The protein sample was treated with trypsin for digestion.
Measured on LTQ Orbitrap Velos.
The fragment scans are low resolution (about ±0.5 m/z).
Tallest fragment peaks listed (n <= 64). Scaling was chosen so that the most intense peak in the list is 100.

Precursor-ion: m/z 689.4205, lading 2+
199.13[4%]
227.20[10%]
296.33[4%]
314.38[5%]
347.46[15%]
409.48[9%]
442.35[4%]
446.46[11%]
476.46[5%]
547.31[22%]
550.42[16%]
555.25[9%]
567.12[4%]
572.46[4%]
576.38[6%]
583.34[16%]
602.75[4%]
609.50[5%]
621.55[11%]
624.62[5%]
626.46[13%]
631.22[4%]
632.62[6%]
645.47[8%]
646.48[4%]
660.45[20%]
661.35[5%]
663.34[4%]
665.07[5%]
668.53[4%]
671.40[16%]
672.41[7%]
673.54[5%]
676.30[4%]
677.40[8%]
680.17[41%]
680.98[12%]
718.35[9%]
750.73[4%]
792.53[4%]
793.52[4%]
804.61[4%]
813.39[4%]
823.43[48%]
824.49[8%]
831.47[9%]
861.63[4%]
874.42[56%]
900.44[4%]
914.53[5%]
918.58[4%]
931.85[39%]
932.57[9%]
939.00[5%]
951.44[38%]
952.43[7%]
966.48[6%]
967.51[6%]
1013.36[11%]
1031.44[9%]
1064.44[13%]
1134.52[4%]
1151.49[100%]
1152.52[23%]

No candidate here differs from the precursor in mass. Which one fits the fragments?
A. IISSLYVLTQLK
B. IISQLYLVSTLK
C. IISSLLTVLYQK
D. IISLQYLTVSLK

D, peptide IISLQYLTVSLK.

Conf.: 0.99
Peak annotations: 1151.49 [y10], 823.43 [y7], 680.17 [parent-H2O++], 951.44 [y8], 1152.52 [y10 M+1], 547.31 [y5], 660.45 [y6], 347.46 [y3], 1064.44 [y9], 446.46 [y4], 1013.36 [b9-H2O], 227.20 [b2], 1031.44 [b9], 932.57 [b8], 555.25 [b5], 718.35 [b6], 831.47 [b7], 824.49 [y7 M+1], 952.43 [y8 M+1], 576.38 [y10++], 476.46 [y8++], 914.53 [b8-H2O], 661.35 [y6 M+1], 813.39 [b7-H2O], 199.13 [a2], 1134.52 [y10-NH3], 296.33 [b3-H2O]